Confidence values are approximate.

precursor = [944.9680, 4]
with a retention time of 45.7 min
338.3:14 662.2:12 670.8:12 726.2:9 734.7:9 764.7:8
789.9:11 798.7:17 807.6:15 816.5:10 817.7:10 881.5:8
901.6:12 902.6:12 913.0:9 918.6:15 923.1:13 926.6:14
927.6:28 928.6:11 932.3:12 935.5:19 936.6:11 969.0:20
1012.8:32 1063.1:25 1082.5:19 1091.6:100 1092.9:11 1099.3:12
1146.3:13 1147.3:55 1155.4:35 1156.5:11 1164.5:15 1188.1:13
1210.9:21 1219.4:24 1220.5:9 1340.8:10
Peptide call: SKAPVSQQTNANLQQGTSTTTTQ[Deamidated]EVAGTGHWIDYR
Posterior probability: 60%
Alternative assignments: SKAPVSQQTNANLQQGTSTTTTQEVAGTGHWIDYR at M+1 [10%]; none of these [30%]
Measured neutral mass: 3775.843 Da
Ions assigned, taking the likeliest candidate: y20^2 = 1091.6, b33^3 = 1147.3, y21^2 = 1155.4, y18^2 = 1012.8, b9 = 927.6, y19^2 = 1063.1, y22^2 = 1219.4, y17^2 = 969.0, y20-H2O^2 = 1082.5, b15^2 = 798.7, y16^2 = 918.6, y32^3 = 1164.5, y2 = 338.3, b9 13C = 928.6, b14^2 = 734.7, y21-H2O^3 = 764.7

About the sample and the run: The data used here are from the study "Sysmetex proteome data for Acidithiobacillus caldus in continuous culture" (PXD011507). Sampled organism(s): Acidithiobacillus caldus. Conditions of this sample: strain: DSM 8584; genome: GCF_000175575.2; setting: axenic continuous culture, 38 °C; medium: Mackintosh basal salt medium with 5 mM potassium tetrathionate, pH 2.0. The peptides result from digestion with trypsin. Measured on LTQ Orbitrap Elite (CID). Fragments were measured at unit resolution, so match them within 0.5 m/z.